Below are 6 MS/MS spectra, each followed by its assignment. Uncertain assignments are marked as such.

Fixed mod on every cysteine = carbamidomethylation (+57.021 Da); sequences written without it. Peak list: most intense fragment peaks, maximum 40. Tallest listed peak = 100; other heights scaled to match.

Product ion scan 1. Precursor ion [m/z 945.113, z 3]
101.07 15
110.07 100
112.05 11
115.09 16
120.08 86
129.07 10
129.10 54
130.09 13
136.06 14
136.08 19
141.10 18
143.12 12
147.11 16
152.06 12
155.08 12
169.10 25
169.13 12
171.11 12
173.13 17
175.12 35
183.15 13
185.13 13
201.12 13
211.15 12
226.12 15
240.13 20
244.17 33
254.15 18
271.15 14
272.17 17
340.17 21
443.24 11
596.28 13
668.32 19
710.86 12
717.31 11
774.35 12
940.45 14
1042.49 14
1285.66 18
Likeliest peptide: RNS[+79.9663]GGTIGTNHNSGLPYTSAGNTHLPK picked at isotope +2 [moderate] or RNSGGT[+79.9663]IGTNHNSGLPYTSAGNTHLPK picked at isotope +2 [very weak] or RNSGGTIGT[+79.9663]NHNSGLPYTSAGNTHLPK picked at isotope +2 [very weak]
Localization is not certain.
Annotated peaks for the leading candidate:
101.07 15 unknown
110.07 100 imm. H
112.05 11 unknown
115.09 16 unknown
120.08 86 unknown
129.07 10 unknown
129.10 54 y1-H2O
130.09 13 y1-NH3
136.06 14 unknown
136.08 19 imm. Y
141.10 18 unknown
143.12 12 unknown
147.11 16 y1
152.06 12 unknown
155.08 12 unknown
169.10 25 unknown
169.13 12 unknown
171.11 12 unknown
173.13 17 unknown
175.12 35 unknown
183.15 13 unknown
185.13 13 unknown
201.12 13 unknown
211.15 12 unknown
226.12 15 unknown
240.13 20 unknown
244.17 33 y2
254.15 18 unknown
271.15 14 b2
272.17 17 unknown
340.17 21 b3-H3PO4
443.24 11 unknown
596.28 13 b12-H3PO4^2+
668.32 19 b14-H3PO4^2+
710.86 12 unknown
717.31 11 b14^2+
774.35 12 unknown
940.45 14 unknown
1042.49 14 unknown
1285.66 18 y12

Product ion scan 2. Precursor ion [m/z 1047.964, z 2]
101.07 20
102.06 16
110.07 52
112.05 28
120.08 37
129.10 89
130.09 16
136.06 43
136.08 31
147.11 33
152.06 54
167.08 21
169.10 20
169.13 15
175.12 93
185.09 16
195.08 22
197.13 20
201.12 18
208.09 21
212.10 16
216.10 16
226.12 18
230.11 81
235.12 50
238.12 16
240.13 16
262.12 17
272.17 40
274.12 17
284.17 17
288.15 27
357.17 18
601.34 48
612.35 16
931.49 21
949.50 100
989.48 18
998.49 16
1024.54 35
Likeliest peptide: TQIKDS[+79.9663]DSDPDTVASGLHK picked at isotope +1 [very weak] or TQIKDSDS[+79.9663]DPDTVASGLHK picked at isotope +1 [very weak]
Localization is not certain.
Annotated peaks for the leading candidate:
101.07 20 imm. Q
102.06 16 unknown
110.07 52 imm. H
112.05 28 unknown
120.08 37 unknown
129.10 89 y1-H2O
130.09 16 y1-NH3
136.06 43 unknown
136.08 31 unknown
147.11 33 y1
152.06 54 unknown
167.08 21 unknown
169.10 20 unknown
169.13 15 unknown
175.12 93 unknown
185.09 16 unknown
195.08 22 unknown
197.13 20 unknown
201.12 18 unknown
208.09 21 unknown
212.10 16 b2-H2O
216.10 16 ASG internal
226.12 18 unknown
230.11 81 b2
235.12 50 unknown
238.12 16 unknown
240.13 16 unknown
262.12 17 unknown
272.17 40 unknown
274.12 17 unknown
284.17 17 y2
288.15 27 unknown
357.17 18 unknown
601.34 48 unknown
612.35 16 y6
931.49 21 unknown
949.50 100 unknown
989.48 18 unknown
998.49 16 prec-H3PO4^2+
1024.54 35 y10

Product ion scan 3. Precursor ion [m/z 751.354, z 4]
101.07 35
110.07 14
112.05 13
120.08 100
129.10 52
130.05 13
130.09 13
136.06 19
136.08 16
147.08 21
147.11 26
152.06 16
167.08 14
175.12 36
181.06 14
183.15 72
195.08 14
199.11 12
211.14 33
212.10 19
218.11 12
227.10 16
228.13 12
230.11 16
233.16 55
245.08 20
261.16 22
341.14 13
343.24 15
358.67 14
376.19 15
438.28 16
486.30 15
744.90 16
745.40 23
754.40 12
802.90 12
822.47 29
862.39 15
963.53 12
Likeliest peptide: FLDEQTQPILNPETEKTSRPS[+79.9663]S[+79.9663]PVK picked at isotope +1 [very weak] or FLDEQTQPILNPETEKTS[+79.9663]RPSS[+79.9663]PVK picked at isotope +1 [very weak] or FLDEQTQPILNPET[+79.9663]EKTSRPSS[+79.9663]PVK picked at isotope +1 [very weak] or FLDEQTQPILNPETEKT[+79.9663]SRPSS[+79.9663]PVK picked at isotope +1 [very weak]
Localization is not certain.
Annotated peaks for the leading candidate:
101.07 35 imm. Q
110.07 14 unknown
112.05 13 unknown
120.08 100 imm. F
129.10 52 y1-H2O
130.05 13 unknown
130.09 13 y1-NH3
136.06 19 unknown
136.08 16 unknown
147.08 21 unknown
147.11 26 y1
152.06 16 unknown
167.08 14 unknown
175.12 36 unknown
181.06 14 unknown
183.15 72 unknown
195.08 14 unknown
199.11 12 unknown
211.14 33 unknown
212.10 19 unknown
218.11 12 unknown
227.10 16 unknown
228.13 12 unknown
230.11 16 unknown
233.16 55 a2
245.08 20 unknown
261.16 22 b2
341.14 13 NPE internal
343.24 15 y3
358.67 14 unknown
376.19 15 b3
438.28 16 unknown
486.30 15 unknown
744.90 16 unknown
745.40 23 unknown
754.40 12 unknown
802.90 12 unknown
822.47 29 unknown
862.39 15 b7
963.53 12 unknown

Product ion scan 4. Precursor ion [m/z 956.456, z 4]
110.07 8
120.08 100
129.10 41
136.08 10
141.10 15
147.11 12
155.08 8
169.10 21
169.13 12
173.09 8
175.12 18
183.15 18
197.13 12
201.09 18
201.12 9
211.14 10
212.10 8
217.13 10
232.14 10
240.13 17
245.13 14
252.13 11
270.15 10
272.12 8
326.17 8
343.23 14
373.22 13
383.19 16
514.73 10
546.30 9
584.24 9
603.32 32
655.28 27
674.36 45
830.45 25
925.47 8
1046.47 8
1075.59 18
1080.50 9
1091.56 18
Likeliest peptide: QPFNNAFGTSIFS[+79.9663]PIGDLQSPGFGGLGGFGVAGGSGLGR picked at isotope +2 [very weak] or QPFNNAFGTSIFSPIGDLQS[+79.9663]PGFGGLGGFGVAGGSGLGR picked at isotope +2 [very weak] or QPFNNAFGTSIFS[+79.9663]PIGDLQ[+0.9840]SPGFGGLGGFGVAGGSGLGR picked at isotope +1 [very weak] or QPFNNAFGTS[+79.9663]IFSPIGDLQSPGFGGLGGFGVAGGSGLGR picked at isotope +2 [very weak]
Annotated peaks for the leading candidate:
110.07 8 unknown
120.08 100 imm. F
129.10 41 unknown
136.08 10 unknown
141.10 15 unknown
147.11 12 unknown
155.08 8 PG internal
169.10 21 unknown
169.13 12 unknown
173.09 8 unknown
175.12 18 y1
183.15 18 PI-CO internal
197.13 12 unknown
201.09 18 unknown
201.12 9 SI internal
211.14 10 PI internal
212.10 8 unknown
217.13 10 PF-CO internal
232.14 10 y2
240.13 17 unknown
245.13 14 PF internal
252.13 11 unknown
270.15 10 unknown
272.12 8 unknown
326.17 8 unknown
343.23 14 unknown
373.22 13 unknown
383.19 16 PIGD internal
514.73 10 unknown
546.30 9 y6
584.24 9 b5-NH3
603.32 32 y7
655.28 27 b6-NH3
674.36 45 y8
830.45 25 y10
925.47 8 unknown
1046.47 8 b10-H2O
1075.59 18 unknown
1080.50 9 unknown
1091.56 18 y13

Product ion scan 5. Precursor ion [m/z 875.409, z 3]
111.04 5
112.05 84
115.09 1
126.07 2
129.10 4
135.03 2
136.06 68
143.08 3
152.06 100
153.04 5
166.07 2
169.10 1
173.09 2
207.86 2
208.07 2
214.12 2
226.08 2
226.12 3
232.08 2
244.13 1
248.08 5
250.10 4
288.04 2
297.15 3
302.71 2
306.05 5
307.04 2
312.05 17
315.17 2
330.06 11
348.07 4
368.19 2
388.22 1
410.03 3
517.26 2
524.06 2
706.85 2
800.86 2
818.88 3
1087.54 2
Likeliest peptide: AAATAATASPTEKPST[+79.9663]PKTEDEGPSK picked at isotope +1 [very weak] or AAATAATAS[+79.9663]PTEKPSTPKTEDEGPSK picked at isotope +1 [very weak] or AAATAATASPTEKPS[+79.9663]TPKTEDEGPSK picked at isotope +1 [very weak]
Localization is not certain.
Annotated peaks for the leading candidate:
111.04 5 unknown
112.05 84 unknown
115.09 1 a2
126.07 2 unknown
129.10 4 y1-H2O
135.03 2 unknown
136.06 68 unknown
143.08 3 b2
152.06 100 unknown
153.04 5 unknown
166.07 2 unknown
169.10 1 unknown
173.09 2 unknown
207.86 2 unknown
208.07 2 unknown
214.12 2 b3
226.08 2 unknown
226.12 3 unknown
232.08 2 unknown
244.13 1 unknown
248.08 5 unknown
250.10 4 unknown
288.04 2 unknown
297.15 3 b4-H2O
302.71 2 unknown
306.05 5 unknown
307.04 2 unknown
312.05 17 unknown
315.17 2 b4
330.06 11 unknown
348.07 4 unknown
368.19 2 b5-H2O
388.22 1 y4
410.03 3 unknown
517.26 2 y5
524.06 2 unknown
706.85 2 unknown
800.86 2 unknown
818.88 3 unknown
1087.54 2 y10

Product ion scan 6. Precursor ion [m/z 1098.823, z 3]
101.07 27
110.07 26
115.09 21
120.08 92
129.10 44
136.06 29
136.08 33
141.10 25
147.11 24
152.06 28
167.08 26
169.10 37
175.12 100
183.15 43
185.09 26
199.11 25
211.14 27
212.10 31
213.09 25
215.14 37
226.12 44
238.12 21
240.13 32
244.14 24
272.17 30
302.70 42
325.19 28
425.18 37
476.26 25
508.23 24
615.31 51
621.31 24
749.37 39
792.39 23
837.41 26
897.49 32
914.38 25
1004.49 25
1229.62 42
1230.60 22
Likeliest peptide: not identified

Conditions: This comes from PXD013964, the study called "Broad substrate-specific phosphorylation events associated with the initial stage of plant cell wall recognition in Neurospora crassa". Species: Neurospora crassa. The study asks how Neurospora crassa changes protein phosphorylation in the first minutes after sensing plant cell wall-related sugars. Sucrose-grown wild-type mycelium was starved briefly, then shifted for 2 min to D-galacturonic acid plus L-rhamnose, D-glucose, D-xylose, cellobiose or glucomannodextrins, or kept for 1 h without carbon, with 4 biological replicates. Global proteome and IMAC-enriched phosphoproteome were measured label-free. The protease here was trypsin. The instrument was Q Exactive.